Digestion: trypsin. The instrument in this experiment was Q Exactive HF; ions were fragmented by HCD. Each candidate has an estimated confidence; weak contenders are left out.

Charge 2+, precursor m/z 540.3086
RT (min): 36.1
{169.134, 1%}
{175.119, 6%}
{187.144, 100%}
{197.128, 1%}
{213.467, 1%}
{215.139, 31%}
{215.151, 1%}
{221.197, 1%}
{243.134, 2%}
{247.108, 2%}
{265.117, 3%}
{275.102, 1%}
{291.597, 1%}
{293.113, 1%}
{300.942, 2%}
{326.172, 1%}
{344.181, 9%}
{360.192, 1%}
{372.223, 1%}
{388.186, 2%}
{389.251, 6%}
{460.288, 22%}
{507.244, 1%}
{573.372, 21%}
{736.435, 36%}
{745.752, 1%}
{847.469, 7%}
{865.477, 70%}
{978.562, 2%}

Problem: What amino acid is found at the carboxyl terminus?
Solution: R = arginine.

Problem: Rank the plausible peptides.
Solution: TLEYLAK[hydroxyisobutyryl]R [good]

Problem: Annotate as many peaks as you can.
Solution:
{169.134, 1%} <?>
{175.119, 6%} <y(1)+>
{187.144, 100%} <a(2)+>
{197.128, 1%} <b(2)-H2O+>
{213.467, 1%} <?>
{215.139, 31%} <b(2)+>
{215.151, 1%} <?>
{221.197, 1%} <?>
{243.134, 2%} <int(LE)>
{247.108, 2%} <?>
{265.117, 3%} <int(EY-CO)>
{275.102, 1%} <int(EY-H2O)>
{291.597, 1%} <?>
{293.113, 1%} <int(EY)>
{300.942, 2%} <?>
{326.172, 1%} <b(3)-H2O+>
{344.181, 9%} <b(3)+>
{360.192, 1%} <?>
{372.223, 1%} <y(2)-NH3+>
{388.186, 2%} <?>
{389.251, 6%} <y(2)+>
{460.288, 22%} <y(3)+>
{507.244, 1%} <b(4)+>
{573.372, 21%} <y(4)+>
{736.435, 36%} <y(5)+>
{745.752, 1%} <?>
{847.469, 7%} <y(6)-H2O+>
{865.477, 70%} <y(6)+>
{978.562, 2%} <y(7)+>

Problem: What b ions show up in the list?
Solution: b2, b3 and b4.

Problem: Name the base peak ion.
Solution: The ion at m/z 187.144 is a(2)+, corresponding to the first 2 residues (TL), charge 1+, minus CO.

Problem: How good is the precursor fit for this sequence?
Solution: Theoretical m/z = 540.3084, thus error = +0.4 ppm.

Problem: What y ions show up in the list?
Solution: y1, y2, y3, y4, y5, y6 and y7.